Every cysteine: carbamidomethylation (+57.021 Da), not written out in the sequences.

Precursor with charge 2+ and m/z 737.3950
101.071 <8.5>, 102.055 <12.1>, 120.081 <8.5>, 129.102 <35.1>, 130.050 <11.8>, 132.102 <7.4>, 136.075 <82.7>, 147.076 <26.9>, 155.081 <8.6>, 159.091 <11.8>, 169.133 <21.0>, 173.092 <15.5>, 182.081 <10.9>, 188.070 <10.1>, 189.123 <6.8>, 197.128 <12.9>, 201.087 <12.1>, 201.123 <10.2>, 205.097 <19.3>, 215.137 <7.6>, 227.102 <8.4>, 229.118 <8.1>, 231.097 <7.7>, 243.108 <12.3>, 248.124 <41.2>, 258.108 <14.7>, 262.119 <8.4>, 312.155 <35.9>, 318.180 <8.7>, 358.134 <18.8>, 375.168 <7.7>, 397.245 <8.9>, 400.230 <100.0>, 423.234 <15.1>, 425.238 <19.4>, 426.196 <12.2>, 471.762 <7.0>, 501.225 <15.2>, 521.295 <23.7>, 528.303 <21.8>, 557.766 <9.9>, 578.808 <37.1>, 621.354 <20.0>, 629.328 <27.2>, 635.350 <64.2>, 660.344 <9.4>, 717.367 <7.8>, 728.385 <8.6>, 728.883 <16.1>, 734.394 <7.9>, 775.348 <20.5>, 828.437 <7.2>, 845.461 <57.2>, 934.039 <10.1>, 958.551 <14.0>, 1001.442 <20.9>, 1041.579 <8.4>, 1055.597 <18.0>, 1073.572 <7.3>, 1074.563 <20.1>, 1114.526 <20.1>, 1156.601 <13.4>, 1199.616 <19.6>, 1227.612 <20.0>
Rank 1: RKDPYGKPVDIW
Confidence: 50%
Competing matches: RKDPYGKPVDLW, 50%
Precursor neutral mass: 1472.775 Da
Peak labels, assuming the first: 205.097 y1, 318.180 y2, 629.328 y5, 1074.563 y9, 400.230 b3, 660.344 b5, 717.367 b6, 845.461 b7, 423.234 b7^2, 471.762 b8^2, 1041.579 b9, 521.295 b9^2, 1156.601 b10, 578.808 b10^2, 635.350 b11^2, 828.437 b7-NH3, 728.385 p-H2O^2, 728.883 p-NH3^2, 169.133 int PV-CO, 197.128 int PV, 201.123 int DI-CO, 229.118 int DI, 312.155 int PVD, 425.238 int PVDI, 136.075 Imm-Y, 159.091 Imm-W

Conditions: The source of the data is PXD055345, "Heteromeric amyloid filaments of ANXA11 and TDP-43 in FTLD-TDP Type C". Material from Homo sapiens was analysed. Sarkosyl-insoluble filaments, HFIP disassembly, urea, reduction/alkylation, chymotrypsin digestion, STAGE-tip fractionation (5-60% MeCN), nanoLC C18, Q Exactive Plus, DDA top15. Conditions of this sample: material: prefrontal cortex, sarkosyl-insoluble filament extract; clinical group: FTLD-TDP type C; extract: sarkosyl-insoluble, chymotrypsin digest; fraction: 1. Enzyme used for proteolysis: chymotrypsin. Measured on Q Exactive Plus (HCD).